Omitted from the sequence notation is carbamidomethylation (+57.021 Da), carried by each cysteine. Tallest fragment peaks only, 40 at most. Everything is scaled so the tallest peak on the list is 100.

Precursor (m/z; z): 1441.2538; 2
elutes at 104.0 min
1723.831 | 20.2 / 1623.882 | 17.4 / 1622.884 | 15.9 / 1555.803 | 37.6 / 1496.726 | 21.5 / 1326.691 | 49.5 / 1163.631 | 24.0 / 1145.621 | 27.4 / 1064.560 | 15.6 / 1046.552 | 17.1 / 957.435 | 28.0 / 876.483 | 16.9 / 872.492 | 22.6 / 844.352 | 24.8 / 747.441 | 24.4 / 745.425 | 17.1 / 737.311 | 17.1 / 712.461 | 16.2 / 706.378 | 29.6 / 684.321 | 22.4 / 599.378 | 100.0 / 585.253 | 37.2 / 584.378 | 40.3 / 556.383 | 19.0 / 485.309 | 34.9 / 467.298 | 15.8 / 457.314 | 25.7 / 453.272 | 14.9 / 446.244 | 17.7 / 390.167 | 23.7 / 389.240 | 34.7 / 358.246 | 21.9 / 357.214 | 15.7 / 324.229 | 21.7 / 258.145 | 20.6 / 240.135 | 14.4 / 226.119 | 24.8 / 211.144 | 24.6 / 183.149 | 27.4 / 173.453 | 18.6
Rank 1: KGSIVVYESTVYPGATEEVCLPILEK - good
Explained intensity: 70%
Organism: Fusobacterium nucleatum
Order taken from the database: K1-V5, S9-T10, P13-V19, P22-I23, L24-K26
Assignments: 183.149 = int LP-28, 211.144 = int LP, 226.119 = int PGA, 258.145 = y2-18, 324.229 = int LPI, 357.214 = int GSIV, 389.240 = y3, 453.272 = int PILE, 457.314 = a5, 467.298 = b5-18, 485.309 = b5, 556.383 = a6, 584.378 = b6, 585.253 = int PGATEE, 599.378 = y5, 712.461 = y6, 747.441 = b7, 872.492 = y7, 876.483 = b8, 1046.552 = b10-18, 1064.560 = b10, 1145.621 = b11-18, 1163.631 = b11, 1326.691 = b12, 1555.803 = y14

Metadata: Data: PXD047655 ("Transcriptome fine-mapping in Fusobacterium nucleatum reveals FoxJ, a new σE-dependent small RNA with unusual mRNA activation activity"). Sample species: Fusobacterium nucleatum subsp. nucleatum ATCC 23726. The study maps transcript 5' and 3' ends in Fusobacterium nucleatum and characterises FoxJ, a sigma E-dependent small RNA. Proteomics compared cells overexpressing FoxJ from a plasmid with empty-plasmid controls, by analysis of an excised SDS gel band and by label-free total proteome analysis. Recorded for this sample: strain: ATCC 23726; material: cells; genome: NZ_CP028109.1. Peptides were generated by digestion with trypsin. Instrument = Orbitrap Fusion; fragmentation = HCD.